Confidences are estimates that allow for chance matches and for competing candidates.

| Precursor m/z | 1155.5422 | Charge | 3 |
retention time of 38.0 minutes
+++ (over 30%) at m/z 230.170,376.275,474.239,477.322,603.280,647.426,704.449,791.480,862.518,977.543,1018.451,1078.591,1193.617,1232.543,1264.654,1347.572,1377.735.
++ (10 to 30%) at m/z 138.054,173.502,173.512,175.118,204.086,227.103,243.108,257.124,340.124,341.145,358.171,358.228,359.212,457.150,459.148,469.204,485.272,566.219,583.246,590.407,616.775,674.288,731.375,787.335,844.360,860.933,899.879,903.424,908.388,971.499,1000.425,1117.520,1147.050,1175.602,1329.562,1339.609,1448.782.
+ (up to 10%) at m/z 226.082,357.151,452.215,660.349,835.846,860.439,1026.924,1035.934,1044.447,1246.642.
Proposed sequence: EDEK[TMT6plex]GDDVDDPENQNSALADTDASGGLTK[TMT6plex]
Confidence in the match: very high, 99%
Competing matches: none
Mods: a TMT 6/10/11-plex tag on K4 and a TMT 6/10/11-plex tag on K29
Calculated mass: 3463.6116 Da
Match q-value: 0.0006
From protein: A-kinase anchor protein 12 (AKAP12, Q02952)
Location: 1697-1725
Protein's organism: Homo sapiens
Neutral mass: 3463.605 Da
Order not shown by the fragments: E1-K4, G5-D6, P11-E12, N15-S16
Labelled peaks: 227.103: internal PE | 230.170: cleaved tag | 243.108: internal NQ | 341.145: internal PEN | 357.151: internal NQN | 376.275: y1 | 452.215: b6^2 | 469.204: internal PENQ | 477.322: y2 | 583.246: internal PENQN | 590.407: y3 | 616.775: b9^2 | 647.426: y4 | 674.288: b10^2 | 704.449: y5 | 731.375: b4 | 787.335: b12^2 | 791.480: y6 | 835.846: b13-NH3^2 | 844.360: b13^2 | 862.518: y7 | 899.879: b14-NH3^2 | 903.424: b6 | 908.388: b14^2 | 977.543: y8 | 1018.451: b7 | 1035.934: b17-NH3^2 | 1044.447: b17^2 | 1078.591: y9 | 1117.520: b8 | 1175.602: y10-H2O | 1193.617: y10 | 1232.543: b9 | 1246.642: y11-H2O | 1264.654: y11 | 1329.562: b10-H2O | 1347.572: b10 | 1377.735: y12 | 1448.782: y13

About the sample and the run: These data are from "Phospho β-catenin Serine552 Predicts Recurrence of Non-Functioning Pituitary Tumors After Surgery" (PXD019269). The sample under study is from Homo sapiens. Recorded for this sample: material: pituitary tumour tissue; clinical group: non-functioning pituitary tumour; extract: TiO2 phosphopeptide enrichment; tmt channels: non-invasive/non-recurrent (126), invasive (127, 129), recurrent (130); fraction: bRPLC fraction 2. Digest: trypsin. Precursors were fragmented using HCD; instrument: LTQ Orbitrap.